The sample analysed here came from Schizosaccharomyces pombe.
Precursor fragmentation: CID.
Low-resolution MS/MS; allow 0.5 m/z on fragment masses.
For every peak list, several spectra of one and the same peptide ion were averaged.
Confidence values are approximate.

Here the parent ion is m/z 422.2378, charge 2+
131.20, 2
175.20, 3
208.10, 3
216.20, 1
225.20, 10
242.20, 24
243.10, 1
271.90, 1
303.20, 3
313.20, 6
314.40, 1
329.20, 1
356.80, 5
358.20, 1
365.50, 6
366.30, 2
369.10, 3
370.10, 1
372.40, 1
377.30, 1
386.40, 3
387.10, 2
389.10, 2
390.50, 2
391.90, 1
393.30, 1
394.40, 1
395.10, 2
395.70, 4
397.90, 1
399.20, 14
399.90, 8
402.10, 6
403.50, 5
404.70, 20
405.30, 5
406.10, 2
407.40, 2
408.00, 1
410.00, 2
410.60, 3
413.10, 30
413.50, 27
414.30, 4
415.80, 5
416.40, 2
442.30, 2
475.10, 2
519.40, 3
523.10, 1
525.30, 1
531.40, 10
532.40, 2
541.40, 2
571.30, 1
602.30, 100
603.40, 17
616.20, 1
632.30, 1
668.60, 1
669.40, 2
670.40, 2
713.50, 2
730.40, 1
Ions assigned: {"175.20": "y1", "303.20": "y2", "531.40": "y4", "602.30": "y5", "242.20": "b2", "313.20": "b3", "669.40": "b6", "225.20": "b2-NH3", "413.10": "parent-H2O++", "532.40": "y4 isotope", "603.40": "y5 isotope"}
Proposed peptides:
1. LQAEVQR: 99%
PTMs: none; Calculated monoisotopic mass: 842.4610 Da; Share of listed intensity explained: 54%; Bonds covered: 4 of 6; Stretches of unproven order: L1-Q2, E4-V5